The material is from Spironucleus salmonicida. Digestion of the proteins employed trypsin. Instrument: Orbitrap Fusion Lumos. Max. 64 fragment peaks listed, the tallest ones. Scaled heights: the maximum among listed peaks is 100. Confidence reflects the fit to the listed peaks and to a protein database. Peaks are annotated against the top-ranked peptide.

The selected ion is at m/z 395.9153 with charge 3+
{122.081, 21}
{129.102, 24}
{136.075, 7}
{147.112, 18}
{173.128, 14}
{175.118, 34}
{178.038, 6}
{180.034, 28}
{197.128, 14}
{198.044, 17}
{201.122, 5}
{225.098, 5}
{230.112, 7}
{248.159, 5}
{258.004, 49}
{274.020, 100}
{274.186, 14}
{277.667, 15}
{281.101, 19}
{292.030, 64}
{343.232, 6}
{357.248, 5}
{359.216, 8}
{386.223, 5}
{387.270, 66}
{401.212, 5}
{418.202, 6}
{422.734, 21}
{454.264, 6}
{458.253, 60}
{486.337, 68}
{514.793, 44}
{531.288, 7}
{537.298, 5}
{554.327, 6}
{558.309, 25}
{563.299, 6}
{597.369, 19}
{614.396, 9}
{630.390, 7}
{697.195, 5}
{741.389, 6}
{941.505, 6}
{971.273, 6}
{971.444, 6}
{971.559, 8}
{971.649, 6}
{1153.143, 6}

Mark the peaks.
175.118 -> y1; 274.186 -> y2; 277.667 -> b5-18^2; 343.232 -> b3; 387.270 -> y3; 454.264 -> b4-17; 486.337 -> y4; 554.327 -> b5-18; 597.369 -> y5-17; 614.396 -> y5

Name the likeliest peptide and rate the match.
KITQTQVLVR, probability 0.99